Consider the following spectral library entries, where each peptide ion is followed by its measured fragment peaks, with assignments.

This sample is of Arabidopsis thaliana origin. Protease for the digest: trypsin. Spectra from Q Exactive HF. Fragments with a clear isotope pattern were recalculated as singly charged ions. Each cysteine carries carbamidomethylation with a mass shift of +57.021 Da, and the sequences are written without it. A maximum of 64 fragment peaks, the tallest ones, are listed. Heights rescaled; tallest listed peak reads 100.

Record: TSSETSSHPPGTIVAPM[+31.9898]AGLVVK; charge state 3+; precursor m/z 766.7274
{161.092, 14}(a2)  {171.076, 4}(b2-H2O)  {189.087, 13}(b2)  {244.165, 2}  {246.181, 4}(y2)
{258.108, 5}(b3-H2O)  {261.090, 3}(int PM[+31.9898])  {261.155, 4}  {332.126, 3}(int APM[+31.9898])  {344.160, 6}
{345.250, 3}(y3)  {387.148, 3}(b4-H2O)  {389.145, 2}  {405.162, 3}(b4)  {502.233, 7}(int PM[+31.9898]AGL)
{515.355, 3}(y5)  {573.277, 3}  {586.394, 4}(y6)  {601.303, 8}(int PM[+31.9898]AGLV)  {629.250, 3}
{636.371, 3}  {672.344, 3}  {673.331, 3}  {691.337, 2}(b14++)  {700.370, 4}
{749.419, 4}(y7)  {771.410, 2}  {817.331, 4}(b8)  {830.480, 20}  {846.474, 100}(y8)
{882.427, 2}  {896.980, 2}(y18++)  {901.517, 3}  {917.511, 36}(y9)  {1000.581, 2}
{1016.581, 14}(y10)  {1048.536, 3}  {1055.063, 3}  {1076.505, 4}  {1094.500, 4}
{1099.073, 2}(y22++)  {1133.489, 3}  {1151.493, 13}(b12-H2O)  {1169.503, 19}(b12)  {1183.521, 3}
{1193.574, 2}  {1236.578, 4}  {1246.571, 4}  {1254.600, 4}(a13)  {1264.581, 6}(b13-H2O)
{1264.594, 5}  {1282.589, 19}(b13)  {1296.603, 3}  {1381.667, 4}(b14)  {1452.699, 6}(b15)
{1465.840, 3}  {1481.839, 29}(y15)  {1513.755, 2}  {1533.731, 63}  {1879.003, 3}
{1894.005, 13}(y19)  {2022.054, 8}  {2092.047, 3}(y21-H2O)  {2110.085, 29}(y21)
Probability: 0.90

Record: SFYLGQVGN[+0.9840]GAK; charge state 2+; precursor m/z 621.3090
{86.097, 9}(imm. L/I)  {101.071, 1}(imm. Q)  {120.081, 6}(imm. F)  {129.102, 2}(y1-H2O)  {130.087, 1}(y1-NH3)
{133.061, 1}  {136.076, 9}(imm. Y)  {147.113, 2}(y1)  {175.119, 4}  {176.107, 1}
{187.144, 1}  {199.180, 4}  {201.123, 2}(y2-NH3)  {207.113, 5}(a2)  {221.128, 3}
{227.176, 3}  {228.136, 1}  {229.118, 1}  {235.108, 4}(b2)  {244.165, 1}
{245.124, 1}  {249.124, 1}  {249.160, 3}  {275.171, 1}(y3)  {346.140, 1}
{353.182, 1}  {364.151, 2}  {398.172, 3}(b3)  {447.220, 3}(y5)  {546.288, 1}(y6)
{619.305, 1}  {678.361, 1}  {731.369, 7}(y8)  {765.391, 2}  {766.379, 2}
{844.453, 3}(y9)  {878.466, 1}  {895.396, 1}  {902.454, 2}  {965.455, 1}
{978.603, 1}  {993.503, 3}  {996.615, 2}  {1007.518, 2}(y10)  {1015.538, 3}
{1067.623, 3}  {1178.554, 2}  {1196.569, 17}  {1224.565, 8}  {1242.574, 100}
Probability: 0.95